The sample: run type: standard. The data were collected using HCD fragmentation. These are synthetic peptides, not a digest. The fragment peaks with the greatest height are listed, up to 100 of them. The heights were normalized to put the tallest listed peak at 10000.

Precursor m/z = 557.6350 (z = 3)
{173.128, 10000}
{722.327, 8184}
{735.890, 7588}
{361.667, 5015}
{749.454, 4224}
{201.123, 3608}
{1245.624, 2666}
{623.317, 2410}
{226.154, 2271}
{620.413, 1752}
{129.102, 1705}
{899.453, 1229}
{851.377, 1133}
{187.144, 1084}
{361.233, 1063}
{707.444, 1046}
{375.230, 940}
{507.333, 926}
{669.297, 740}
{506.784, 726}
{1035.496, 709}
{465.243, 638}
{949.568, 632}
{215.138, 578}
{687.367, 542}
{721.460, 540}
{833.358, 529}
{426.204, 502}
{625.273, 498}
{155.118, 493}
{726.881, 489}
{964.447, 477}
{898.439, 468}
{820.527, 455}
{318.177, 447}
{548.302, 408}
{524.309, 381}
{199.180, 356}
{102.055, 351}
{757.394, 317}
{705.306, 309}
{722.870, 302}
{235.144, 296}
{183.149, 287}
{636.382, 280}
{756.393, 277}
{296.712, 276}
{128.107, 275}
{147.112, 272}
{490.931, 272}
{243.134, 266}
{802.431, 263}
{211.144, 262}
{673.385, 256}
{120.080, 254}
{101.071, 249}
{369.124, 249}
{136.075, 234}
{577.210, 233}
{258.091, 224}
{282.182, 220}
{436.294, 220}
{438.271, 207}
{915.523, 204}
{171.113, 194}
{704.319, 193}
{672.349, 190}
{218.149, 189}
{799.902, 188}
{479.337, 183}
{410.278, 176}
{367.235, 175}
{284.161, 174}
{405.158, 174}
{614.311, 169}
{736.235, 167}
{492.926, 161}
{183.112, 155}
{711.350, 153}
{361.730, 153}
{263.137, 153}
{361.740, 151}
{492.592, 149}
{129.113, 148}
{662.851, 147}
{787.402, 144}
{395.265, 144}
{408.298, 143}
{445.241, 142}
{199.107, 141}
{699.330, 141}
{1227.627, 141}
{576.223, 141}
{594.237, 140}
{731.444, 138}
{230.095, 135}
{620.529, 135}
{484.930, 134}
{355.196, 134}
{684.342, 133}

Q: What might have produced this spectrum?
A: TVPKPIALEPC(cam)FGNK
P(correct): 0.99

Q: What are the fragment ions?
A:
102.055	immonium E
120.080	immonium F
129.102	y1-H2O
147.112	y1
173.128	a2
183.112	b2-H2O
183.149	int PI-CO
201.123	b2
211.144	int PI
215.138	int LE-CO
226.154	int PK
230.095	int PC(cam)-CO
243.134	int LE
258.091	int PC(cam)
282.182	int PIA
318.177	y3
361.667	y6++
395.265	int PIAL
405.158	int PC(cam)F
410.278	int KPIA
436.294	int PKPI
465.243	y4
490.931	y13+++
524.309	int PIALE
576.223	int PC(cam)FGN
614.311	y11-H2O++
620.413	int PKPIAL
623.317	y11++
625.273	y5
687.367	y12++
705.306	y6-NH3
707.444	b7
722.327	y6
726.881	y13-H2O++
735.890	y13++
820.527	b8
833.358	y7-H2O
851.377	y7
949.568	b9
964.447	y8
1035.496	y9
1227.627	y11-H2O
1245.624	y11